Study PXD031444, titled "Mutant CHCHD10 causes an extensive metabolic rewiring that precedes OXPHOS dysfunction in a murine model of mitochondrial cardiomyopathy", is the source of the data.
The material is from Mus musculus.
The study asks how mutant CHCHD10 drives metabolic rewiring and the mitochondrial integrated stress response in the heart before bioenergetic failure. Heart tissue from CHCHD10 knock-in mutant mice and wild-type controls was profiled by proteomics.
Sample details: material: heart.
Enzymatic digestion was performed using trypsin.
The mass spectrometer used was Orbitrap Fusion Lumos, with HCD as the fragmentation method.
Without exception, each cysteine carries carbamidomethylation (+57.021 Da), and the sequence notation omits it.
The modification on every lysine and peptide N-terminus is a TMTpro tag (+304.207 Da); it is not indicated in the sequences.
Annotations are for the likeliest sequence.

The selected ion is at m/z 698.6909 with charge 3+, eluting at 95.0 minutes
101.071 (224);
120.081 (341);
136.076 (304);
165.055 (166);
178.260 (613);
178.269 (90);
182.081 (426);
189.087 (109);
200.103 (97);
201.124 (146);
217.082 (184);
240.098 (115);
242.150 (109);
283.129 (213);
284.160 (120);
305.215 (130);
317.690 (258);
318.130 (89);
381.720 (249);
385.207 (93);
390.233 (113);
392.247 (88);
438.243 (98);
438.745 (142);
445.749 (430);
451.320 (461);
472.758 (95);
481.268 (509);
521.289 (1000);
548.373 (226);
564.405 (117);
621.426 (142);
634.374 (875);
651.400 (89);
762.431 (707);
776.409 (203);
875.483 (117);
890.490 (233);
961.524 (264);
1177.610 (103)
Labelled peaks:
182.081 y1
283.129 y2
392.247 b1
521.289 b2
634.374 b3
762.431 b4
890.490 b5
961.524 b6
1177.610 b8-H2O
189.087 internal TS
200.103 internal QA
201.124 internal VT
217.082 internal TD
242.150 internal LQ
318.130 internal TDT
101.071 imm. Q
120.081 imm. F
136.076 imm. Y
305.215 intact tag
Match: SELQQAFSVTSLTDTY
Reliability: 99%
Chemical formula: C86[13C]7H145N19[15N]2O33
Calculated mass: 2093.0489 Da
Precursor error: +0.9 ppm
Share of listed intensity explained: 56%
Bond coverage: 8 of 15
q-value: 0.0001
Taxon: Mus musculus